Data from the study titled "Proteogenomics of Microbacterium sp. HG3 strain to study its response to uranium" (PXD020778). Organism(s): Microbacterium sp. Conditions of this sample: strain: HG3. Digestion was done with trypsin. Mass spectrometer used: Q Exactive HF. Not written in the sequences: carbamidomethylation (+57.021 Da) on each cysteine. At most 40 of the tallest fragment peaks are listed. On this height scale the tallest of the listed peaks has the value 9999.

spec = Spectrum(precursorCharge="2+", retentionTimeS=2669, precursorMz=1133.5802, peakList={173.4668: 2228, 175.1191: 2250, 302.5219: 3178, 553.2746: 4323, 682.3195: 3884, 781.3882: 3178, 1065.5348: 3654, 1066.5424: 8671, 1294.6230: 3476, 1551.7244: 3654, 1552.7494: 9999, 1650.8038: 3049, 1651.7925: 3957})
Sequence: LKNLM[Oxidation]VSAVNDGQVVEGGYTR
Confidence: strong, 90%
Molecular formula: C96H160N28O33S
Explained peaks: y_1 175.1191, y_5 553.2746, y_6 682.3195, y_7 781.3882, y_10 1065.5348, y_12 1294.6230, y_15 1551.7244, y_16 1650.8038